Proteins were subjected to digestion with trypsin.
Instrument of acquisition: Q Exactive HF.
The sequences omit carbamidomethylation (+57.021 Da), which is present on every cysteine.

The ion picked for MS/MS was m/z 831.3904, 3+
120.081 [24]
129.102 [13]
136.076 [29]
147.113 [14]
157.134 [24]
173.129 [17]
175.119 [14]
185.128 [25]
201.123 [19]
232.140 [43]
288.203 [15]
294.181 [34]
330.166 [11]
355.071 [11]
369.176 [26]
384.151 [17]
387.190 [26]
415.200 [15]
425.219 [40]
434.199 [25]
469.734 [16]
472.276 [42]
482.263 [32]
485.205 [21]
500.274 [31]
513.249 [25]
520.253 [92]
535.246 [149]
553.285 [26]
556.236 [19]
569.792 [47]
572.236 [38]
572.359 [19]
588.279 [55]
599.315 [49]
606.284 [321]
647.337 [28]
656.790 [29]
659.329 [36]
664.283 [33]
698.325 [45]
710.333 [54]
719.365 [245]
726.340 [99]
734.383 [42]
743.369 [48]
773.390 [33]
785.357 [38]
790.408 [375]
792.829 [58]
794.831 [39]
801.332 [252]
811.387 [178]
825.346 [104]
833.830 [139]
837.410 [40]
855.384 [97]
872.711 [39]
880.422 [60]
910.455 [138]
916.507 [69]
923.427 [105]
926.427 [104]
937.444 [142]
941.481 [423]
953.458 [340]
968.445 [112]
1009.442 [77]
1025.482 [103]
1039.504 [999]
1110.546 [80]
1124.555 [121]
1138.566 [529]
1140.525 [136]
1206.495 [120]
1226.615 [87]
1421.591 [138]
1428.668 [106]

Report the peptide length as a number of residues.
Its length is 24 residues.

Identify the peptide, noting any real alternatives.
SLEGLFSSFSPDGNTYAIATSDGR
ID confidence: high, 99%

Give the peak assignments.
175.119: y1
232.140: y2
434.199: y4
535.246: y5
606.284: y6
719.365: y7
790.408: y8
953.458: y9
923.427: y18 2+
201.123: b2
330.166: b3
387.190: b4
500.274: b5
647.337: b6
734.383: b7
588.279: y6-H2O
773.390: y8-NH3
710.333: y14-H2O 2+
369.176: b4-H2O
482.263: b5-H2O
173.129: a2
472.276: a5
384.151: internal PDGN
120.081: imm(F)
136.076: imm(Y)